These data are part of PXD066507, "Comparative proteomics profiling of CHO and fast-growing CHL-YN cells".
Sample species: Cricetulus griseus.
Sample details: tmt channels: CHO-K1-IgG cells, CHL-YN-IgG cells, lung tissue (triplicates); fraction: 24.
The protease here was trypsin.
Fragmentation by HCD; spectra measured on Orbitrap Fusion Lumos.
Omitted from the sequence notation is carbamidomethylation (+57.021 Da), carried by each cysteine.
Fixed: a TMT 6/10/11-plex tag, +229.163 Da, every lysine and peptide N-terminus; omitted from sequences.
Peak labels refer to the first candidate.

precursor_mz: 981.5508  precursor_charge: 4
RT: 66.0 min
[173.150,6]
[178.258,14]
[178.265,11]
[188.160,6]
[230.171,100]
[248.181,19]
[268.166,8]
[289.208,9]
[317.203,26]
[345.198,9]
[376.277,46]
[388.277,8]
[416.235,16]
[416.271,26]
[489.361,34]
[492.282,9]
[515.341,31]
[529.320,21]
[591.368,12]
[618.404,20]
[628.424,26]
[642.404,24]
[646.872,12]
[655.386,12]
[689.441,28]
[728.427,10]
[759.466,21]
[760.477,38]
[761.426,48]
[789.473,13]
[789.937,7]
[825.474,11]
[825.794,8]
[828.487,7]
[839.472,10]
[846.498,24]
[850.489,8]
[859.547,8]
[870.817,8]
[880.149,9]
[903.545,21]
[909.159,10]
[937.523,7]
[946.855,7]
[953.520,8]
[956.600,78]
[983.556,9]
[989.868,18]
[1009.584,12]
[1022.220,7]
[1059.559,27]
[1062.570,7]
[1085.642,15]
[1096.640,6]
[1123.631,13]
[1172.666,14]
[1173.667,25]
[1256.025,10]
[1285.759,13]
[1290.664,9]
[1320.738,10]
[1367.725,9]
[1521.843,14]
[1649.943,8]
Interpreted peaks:
230.171 tag ion
956.600 y7
761.426 b12++
376.277 y1
760.477 y5
489.361 y2
515.341 b3
689.441 y4
1059.559 b18++
416.271 b2
628.424 b4
317.203 b1
846.498 b6
759.466 b5
903.545 y12++
618.404 y3
989.868 b23+++
1085.642 y8
1521.843 b12
1123.631 y16++
1285.759 y10
655.386 b10++
1009.584 y14++
646.872 b10-NH3++
909.159 b21+++
839.472 b14++
983.556 b7
880.149 b20+++
289.208 a1
492.282 b7++
388.277 a2
859.547 y6
953.520 b16++
825.794 b19+++
268.166 internal-PVA
828.487 b6-H2O
789.937 b13++
946.855 b22+++
1022.220 b24+++
1096.640 b8
Peptide matches:
- SVVLMSHLGRPDGVPMPDKYSLEPVAAELK, probability 99%
Modified residues: only the fixed ones; Theoretical neutral mass: 3922.1669 Da; Error: +1.8 ppm; Intensity explained: 74%; Backbone bonds with an ion: 25 of 29; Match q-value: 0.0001; Measured neutral mass: 3922.174 Da